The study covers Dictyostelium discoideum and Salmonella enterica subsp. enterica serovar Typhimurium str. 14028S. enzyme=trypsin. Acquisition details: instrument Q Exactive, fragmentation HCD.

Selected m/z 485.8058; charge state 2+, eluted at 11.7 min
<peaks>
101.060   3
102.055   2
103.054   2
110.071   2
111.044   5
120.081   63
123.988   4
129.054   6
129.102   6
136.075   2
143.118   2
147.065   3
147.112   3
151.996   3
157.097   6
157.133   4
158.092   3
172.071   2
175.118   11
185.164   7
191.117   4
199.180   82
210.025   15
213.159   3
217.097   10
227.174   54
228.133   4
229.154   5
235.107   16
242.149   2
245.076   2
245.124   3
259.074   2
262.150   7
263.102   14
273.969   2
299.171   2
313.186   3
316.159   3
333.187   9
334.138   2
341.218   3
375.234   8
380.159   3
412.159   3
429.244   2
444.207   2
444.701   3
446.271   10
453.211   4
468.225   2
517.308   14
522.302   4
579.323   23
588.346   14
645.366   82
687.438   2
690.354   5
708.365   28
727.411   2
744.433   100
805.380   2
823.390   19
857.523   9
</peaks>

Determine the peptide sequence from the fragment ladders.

A neutral mass of 969.597 Da follows from the precursor at m/z 485.8058 with charge 2+.

y ions: C-terminus first, starting mass water plus a proton (19.018):
y1 175.118: +156.100 = R
y3 333.187: +158.069 = a gap consistent with A + S, or G + T
y4 446.271: +113.084 = L/I
y5 517.308: +71.037 = A
y6 588.346: +71.038 = A
y7 645.366: +57.020 = G
y8 744.433: +99.067 = V
y9 857.523: +113.090 = L/I
Subtract the last y ion from the whole peptide (MH+): 113.08 = L/I

Reading, N- to C-terminus: LLVGAAL<158.069>R (unresolved stretches are given as masses). Read L as L or I.

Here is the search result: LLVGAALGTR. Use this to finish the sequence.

- GT: calculated 158.069, observed 158.069
Whole peptide: calculated 969.597 Da, measured 969.597.

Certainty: 99%
Fragment ions: int. VG-CO (129.10) | int. VG (157.10) | y1-NH3+ (158.09) | y1+ (175.12) | int. LV-CO (185.16) | a2+ (199.18) | int. LV (213.16) | b2+ (227.17) | int. VGA (228.13) | int. ALG (242.15) | int. VGAA (299.17) | int. GAAL (313.19) | y3-NH3+ (316.16) | y3+ (333.19) | int. LVGA (341.22) | y4-NH3+ (429.24) | y4+ (446.27) | y5+ (517.31) | y6+ (588.35) | y7+ (645.37) | y8-NH3+ (727.41) | y8+ (744.43) | y9+ (857.52)